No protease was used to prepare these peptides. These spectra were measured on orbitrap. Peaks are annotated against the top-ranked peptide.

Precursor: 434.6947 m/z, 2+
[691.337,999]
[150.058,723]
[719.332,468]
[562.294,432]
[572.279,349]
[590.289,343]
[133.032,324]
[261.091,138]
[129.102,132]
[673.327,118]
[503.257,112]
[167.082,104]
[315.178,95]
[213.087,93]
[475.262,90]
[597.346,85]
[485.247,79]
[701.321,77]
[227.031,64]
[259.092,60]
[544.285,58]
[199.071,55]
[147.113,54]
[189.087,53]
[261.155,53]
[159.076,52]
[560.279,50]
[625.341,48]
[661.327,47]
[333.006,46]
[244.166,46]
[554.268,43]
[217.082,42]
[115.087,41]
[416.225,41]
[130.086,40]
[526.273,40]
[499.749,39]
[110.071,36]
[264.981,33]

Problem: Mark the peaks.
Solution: 150.058 y1 +M | 159.076 b2 +AS | 315.178 b3 +R | 416.225 b4 +T | 503.257 b5 +S | 590.289 b6 +S | 719.332 b7 +E | 261.091 y2-H2O | 485.247 b5-H2O | 572.279 b6-H2O | 701.321 b7-H2O | 475.262 a5 | 562.294 a6 | 691.337 a7 | 189.087 int TS | 199.071 int SE-H2O | 217.082 int SE

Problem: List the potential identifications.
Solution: ASRTSSEM (0.99)

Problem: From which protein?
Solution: Thioredoxin-interacting protein (TXNIP, Q9H3M7), residues 310 to 317.